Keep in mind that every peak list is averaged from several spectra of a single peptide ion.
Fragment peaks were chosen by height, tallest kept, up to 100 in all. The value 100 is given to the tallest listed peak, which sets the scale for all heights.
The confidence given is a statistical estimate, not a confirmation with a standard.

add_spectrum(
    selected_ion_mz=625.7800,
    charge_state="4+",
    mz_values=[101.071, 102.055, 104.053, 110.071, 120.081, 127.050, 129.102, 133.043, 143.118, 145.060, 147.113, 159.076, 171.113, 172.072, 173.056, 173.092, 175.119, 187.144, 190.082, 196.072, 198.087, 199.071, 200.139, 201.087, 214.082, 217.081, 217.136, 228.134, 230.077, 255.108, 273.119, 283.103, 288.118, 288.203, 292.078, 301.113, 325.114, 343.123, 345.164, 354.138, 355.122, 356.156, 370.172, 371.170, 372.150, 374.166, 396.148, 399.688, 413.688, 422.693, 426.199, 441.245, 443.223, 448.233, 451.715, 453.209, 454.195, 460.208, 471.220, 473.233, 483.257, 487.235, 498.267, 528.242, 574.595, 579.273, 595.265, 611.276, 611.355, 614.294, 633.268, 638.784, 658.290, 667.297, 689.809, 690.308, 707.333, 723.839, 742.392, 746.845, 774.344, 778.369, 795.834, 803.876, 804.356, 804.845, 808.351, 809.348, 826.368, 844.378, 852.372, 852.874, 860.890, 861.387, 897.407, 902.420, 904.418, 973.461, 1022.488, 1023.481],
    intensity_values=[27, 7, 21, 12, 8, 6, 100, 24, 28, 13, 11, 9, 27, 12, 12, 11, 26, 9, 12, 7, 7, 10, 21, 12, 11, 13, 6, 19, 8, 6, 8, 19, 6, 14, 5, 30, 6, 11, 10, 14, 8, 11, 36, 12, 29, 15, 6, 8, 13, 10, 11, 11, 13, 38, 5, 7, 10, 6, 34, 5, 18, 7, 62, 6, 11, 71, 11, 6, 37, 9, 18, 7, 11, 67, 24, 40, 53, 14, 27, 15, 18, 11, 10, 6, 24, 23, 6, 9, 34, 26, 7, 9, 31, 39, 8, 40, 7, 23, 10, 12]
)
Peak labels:
mz,ion
175.119,y1
288.203,y2
448.233,y3
579.273,y4
707.333,y5
778.369,y6
171.113,b2
690.308,b12^2
746.845,b13^2
804.356,b14^2
143.118,a2
301.113,internal GN[Deamidated]Q
372.150,internal GN[Deamidated]QA
101.071,imm Q
102.055,imm E
104.053,imm M
110.071,imm H
133.043,imm C(cam)
804.845,b14^2+i
Possible peptides:
1) IGN[Deamidated]QAVHEYHNDLN[Deamidated]DAQMC[Carbamidomethyl]LR (0.45)
2) IGNQAVHEYHN[Deamidated]DLN[Deamidated]DAQMC[Carbamidomethyl]LR (0.40)
3) IGN[Deamidated]QAVHEYHN[Deamidated]DLNDAQMC[Carbamidomethyl]LR (0.10)
Organism: Escherichia coli

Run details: Taxonomy: Escherichia coli. Tandem mass spectra were obtained by HCD.